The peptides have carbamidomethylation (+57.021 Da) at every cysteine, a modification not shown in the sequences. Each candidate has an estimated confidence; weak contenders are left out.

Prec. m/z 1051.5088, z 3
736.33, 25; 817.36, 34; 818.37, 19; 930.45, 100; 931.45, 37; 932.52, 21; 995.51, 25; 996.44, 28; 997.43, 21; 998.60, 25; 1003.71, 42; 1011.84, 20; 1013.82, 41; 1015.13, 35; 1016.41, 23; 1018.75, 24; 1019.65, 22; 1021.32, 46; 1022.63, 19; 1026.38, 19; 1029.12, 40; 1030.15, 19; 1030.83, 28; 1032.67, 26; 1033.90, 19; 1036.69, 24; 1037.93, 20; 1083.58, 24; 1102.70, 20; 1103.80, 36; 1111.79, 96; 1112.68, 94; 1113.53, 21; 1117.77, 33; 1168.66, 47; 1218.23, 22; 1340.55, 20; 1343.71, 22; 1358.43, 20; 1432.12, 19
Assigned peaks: 736.33 = y6, 1111.79 = y20^2, 1168.66 = y21^2, 1218.23 = y22^2, 1432.12 = y26^2, 817.36 = b8, 930.45 = b9, 818.37 = b8 M+1, 931.45 = b9 M+1
Rank 1: AFADALEVIPM(+15.99)ALSENSGMN(+0.98)PIQTMTEVR
Probability: 0.15
Alternative assignments: AFADALEVIP(+15.99)MALSENSGMN(+0.98)PIQTMTEVR 0.10; AFADALEVIPM(+15.99)ALSENSGMNPIQTMTEVR at M+1 0.10; AFADALEVIPM(+15.99)ALSEN(+0.98)SGMNPIQTMTEVR 0.10
Neutral mass: 3151.505 Da

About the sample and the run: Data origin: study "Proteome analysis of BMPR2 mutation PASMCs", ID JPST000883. The sample analysed here came from Mus musculus. The sample: material: pulmonary artery smooth muscle cells; treatment: hypoxia. Cleavage enzyme: trypsin. The peptides were measured on Orbitrap Fusion ETD. Fragments were measured at unit resolution, so match them within 0.5 m/z.